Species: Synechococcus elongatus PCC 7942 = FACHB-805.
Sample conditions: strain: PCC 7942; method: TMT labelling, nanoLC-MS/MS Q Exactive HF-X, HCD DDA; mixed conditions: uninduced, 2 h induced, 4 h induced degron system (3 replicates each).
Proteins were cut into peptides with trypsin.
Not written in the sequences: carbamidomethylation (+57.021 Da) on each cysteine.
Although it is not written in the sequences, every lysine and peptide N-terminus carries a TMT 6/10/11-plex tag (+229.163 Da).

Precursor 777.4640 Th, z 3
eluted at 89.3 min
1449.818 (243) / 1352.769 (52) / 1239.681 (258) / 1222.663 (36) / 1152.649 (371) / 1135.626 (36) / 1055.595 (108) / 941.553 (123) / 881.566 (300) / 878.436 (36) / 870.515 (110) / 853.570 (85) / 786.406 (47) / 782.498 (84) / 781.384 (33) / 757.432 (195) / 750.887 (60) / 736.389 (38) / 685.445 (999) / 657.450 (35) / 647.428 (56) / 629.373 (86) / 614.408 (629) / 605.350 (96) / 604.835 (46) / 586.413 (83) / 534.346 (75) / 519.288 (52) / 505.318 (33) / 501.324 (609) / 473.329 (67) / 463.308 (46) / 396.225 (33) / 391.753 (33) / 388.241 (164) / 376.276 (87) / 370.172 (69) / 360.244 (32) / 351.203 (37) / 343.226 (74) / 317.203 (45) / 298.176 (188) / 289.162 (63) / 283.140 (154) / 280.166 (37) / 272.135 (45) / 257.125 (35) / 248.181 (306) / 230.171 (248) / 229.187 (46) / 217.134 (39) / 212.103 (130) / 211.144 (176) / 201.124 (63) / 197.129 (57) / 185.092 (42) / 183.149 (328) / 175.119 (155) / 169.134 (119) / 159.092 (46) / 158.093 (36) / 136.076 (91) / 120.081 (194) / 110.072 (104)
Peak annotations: 175.119 y1, 289.162 y2, 629.373 y5, 757.432 y6, 870.515 y7, 941.553 y8, 1055.595 y9, 1152.649 y10, 1239.681 y11, 1352.769 y12, 1449.818 y13, 317.203 b1, 388.241 b2, 501.324 b3, 614.408 b4, 685.445 b5, 782.498 b6, 881.566 b7, 158.093 y1-NH3, 272.135 y2-NH3, 1135.626 y10-NH3, 1222.663 y11-NH3, 360.244 a2, 473.329 a3, 586.413 a4, 657.450 a5, 853.570 a7, 169.134 PV-CO internal, 183.149 PI-CO internal, 185.092 SP internal, 197.129 PV internal, 201.124 IS internal, 211.144 PI internal, 212.103 PN internal, 257.125 QQ internal, 280.166 PIS-H2O internal, 283.140 PNA internal, 298.176 PIS internal, 370.172 SPNA internal, 396.225 PNAI internal, 230.171 tag ion
Interpretation: SALIAPVPISPNAIQQIVNR (prob. 0.95)
Modified residues: only the fixed ones | Precursor mass error: +0.7 ppm | Bond coverage: 17 of 19 | Protein's organism: Synechococcus elongatus | Order not fixed by the main ion series: Q16-V18